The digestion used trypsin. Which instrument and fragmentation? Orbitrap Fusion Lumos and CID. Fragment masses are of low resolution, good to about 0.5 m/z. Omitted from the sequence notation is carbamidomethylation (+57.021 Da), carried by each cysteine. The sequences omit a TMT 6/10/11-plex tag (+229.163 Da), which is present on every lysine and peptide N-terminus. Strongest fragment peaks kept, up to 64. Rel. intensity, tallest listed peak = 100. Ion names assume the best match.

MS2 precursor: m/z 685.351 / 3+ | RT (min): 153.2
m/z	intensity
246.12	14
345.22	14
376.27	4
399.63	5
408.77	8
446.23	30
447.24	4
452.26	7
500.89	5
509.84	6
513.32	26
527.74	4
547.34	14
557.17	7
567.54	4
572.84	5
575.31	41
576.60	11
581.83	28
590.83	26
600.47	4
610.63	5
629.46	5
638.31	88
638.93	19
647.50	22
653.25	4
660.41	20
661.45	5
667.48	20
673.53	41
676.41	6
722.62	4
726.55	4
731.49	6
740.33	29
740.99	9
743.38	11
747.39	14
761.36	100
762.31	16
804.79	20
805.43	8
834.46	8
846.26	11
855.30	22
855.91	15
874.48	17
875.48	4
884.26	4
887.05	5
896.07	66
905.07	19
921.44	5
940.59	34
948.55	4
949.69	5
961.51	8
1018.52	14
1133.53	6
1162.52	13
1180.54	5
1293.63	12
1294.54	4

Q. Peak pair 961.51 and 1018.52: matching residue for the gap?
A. Gap: 57.01 | Match: glycine (G) | Residue mass: 57.02

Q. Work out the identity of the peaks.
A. 246.12 = y2, 345.22 = y3, 446.23 = y4, 575.31 = y5, 761.36 = y6, 874.48 = y7, 961.51 = y8, 1018.52 = y9, 1133.53 = y10, 567.54 = y10²⁺, 513.32 = b3, 660.41 = b4, 747.39 = b5, 834.46 = b6, 921.44 = b7, 547.34 = b9²⁺, 1180.54 = b10, 590.83 = b10²⁺, 1293.63 = b11, 647.50 = b11²⁺, 740.33 = b12²⁺, 804.79 = b13²⁺, 855.30 = b14²⁺, 905.07 = b15²⁺, 940.59 = b16²⁺, 743.38 = y6-H2O, 500.89 = y9-H2O²⁺, 1162.52 = b10-H2O, 581.83 = b10-H2O²⁺, 638.31 = b11-H2O²⁺, 731.49 = b12-H2O²⁺, 896.07 = b15-H2O²⁺, 447.24 = y4 M+1, 661.45 = b4 M+1, 762.31 = y6 M+1, 875.48 = y7 M+1, 1294.54 = b11 M+1

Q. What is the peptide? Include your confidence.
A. SPVFSSSDGSLWETVAR
How sure: confident

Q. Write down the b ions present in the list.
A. b3, b4, b5, b6, b7, b9, b10, b11, b12, b13, b14, b15 and b16.

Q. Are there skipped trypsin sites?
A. None.

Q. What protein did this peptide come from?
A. Integrator complex assembly factor BRAT1 (BRAT1, Q6PJG6), residues 269 to 285.